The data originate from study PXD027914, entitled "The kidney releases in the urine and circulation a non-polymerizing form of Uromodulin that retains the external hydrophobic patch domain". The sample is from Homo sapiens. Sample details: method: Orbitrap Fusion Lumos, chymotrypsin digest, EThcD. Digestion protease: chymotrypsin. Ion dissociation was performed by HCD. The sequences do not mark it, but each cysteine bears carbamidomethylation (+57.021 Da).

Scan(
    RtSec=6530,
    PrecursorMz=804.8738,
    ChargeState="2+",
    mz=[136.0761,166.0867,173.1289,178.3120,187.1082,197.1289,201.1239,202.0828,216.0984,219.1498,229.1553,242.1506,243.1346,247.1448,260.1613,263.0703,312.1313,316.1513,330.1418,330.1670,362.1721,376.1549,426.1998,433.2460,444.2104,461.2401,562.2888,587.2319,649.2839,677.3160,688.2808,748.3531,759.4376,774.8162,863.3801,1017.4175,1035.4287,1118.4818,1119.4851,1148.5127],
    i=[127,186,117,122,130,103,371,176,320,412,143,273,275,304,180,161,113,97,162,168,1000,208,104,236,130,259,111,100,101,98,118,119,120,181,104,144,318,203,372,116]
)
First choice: VFN(+0.98)VTDADDGINSQL (very strong)
Modifications: deamidation on N3
Elemental formula: C68H105N17O28
Theoretical neutral mass: 1607.7315 Da
Bond coverage: 10 of 14
Species: Homo sapiens
Residues whose order the peaks leave open: V1-F2, D9-G10, N12-S13, Q14-L15
Fragment annotation:
362.17: b3
219.15: a2
201.12: internal VT
216.10: internal SQ
1035.43: b10
247.14: b2
243.13: y2-NH3
242.15: y2-H2O
461.24: b4
433.25: a4
260.16: y2
202.08: internal NS
330.17: y3-NH3
330.14: internal NSQ
1017.42: b10-H2O
444.21: b4-NH3
748.35: b7
173.13: internal VT-CO
1148.51: b11
312.13: internal NSQ-H2O
562.29: b5
863.38: b8
677.32: b6
316.15: internal N(+0.98)VT